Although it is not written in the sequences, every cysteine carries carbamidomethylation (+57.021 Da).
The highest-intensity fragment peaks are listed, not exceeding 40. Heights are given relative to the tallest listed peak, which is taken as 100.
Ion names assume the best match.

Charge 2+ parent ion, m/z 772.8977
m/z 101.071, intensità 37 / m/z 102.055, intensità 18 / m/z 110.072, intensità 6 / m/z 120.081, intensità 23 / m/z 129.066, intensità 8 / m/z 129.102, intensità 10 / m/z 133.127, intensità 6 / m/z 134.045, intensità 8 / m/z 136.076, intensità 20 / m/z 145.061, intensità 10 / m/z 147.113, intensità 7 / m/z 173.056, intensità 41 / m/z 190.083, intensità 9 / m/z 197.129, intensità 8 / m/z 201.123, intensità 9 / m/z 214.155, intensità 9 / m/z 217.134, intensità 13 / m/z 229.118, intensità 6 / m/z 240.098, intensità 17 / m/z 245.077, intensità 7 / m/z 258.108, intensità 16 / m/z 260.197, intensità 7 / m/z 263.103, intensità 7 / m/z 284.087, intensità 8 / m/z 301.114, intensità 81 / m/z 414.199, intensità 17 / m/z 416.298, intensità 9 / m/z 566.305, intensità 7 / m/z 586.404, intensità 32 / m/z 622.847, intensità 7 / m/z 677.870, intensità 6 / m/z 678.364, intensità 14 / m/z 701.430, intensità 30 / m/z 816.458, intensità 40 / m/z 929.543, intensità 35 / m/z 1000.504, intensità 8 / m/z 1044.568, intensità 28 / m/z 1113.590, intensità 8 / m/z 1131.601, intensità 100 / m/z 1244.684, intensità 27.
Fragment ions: 260.197 -> y2; 416.298 -> y3; 586.404 -> y5; 701.430 -> y6; 816.458 -> y7; 929.543 -> y8; 1044.568 -> y9; 1131.601 -> y10; 566.305 -> y10^2; 1244.684 -> y11; 622.847 -> y11^2; 173.056 -> b1; 301.114 -> b2; 414.199 -> b3; 1113.590 -> y10-18; 677.870 -> y12-18^2; 678.364 -> y12-17^2; 284.087 -> b2-17; 145.061 -> a1; 201.123 -> int. IS; 229.118 -> int. DI; 101.071 -> immonium Q; 102.055 -> immonium E
Top hit: [+43.0058]-EQISDIDDAVRKL
Conf.: 99%
Runners-up: none
Modified residues: carbamylation on the N-terminus
Molecular formula: C64H109N19O25
Calculated mass: 1543.7842 Da
Share of listed intensity explained: 76%
Cleavages seen: 10 of 12
Protein: Activated RNA polymerase II transcriptional coactivator p15 (SUB1, P53999)
Location: 115-127
Organism: Homo sapiens
Order taken from the database: A9-V10, K12-L13

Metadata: Species of origin: Homo sapiens. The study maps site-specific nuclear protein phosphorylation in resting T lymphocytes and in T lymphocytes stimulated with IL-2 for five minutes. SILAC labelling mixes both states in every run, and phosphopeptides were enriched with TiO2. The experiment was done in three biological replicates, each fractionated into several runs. The technique used to fragment the peptides was HCD.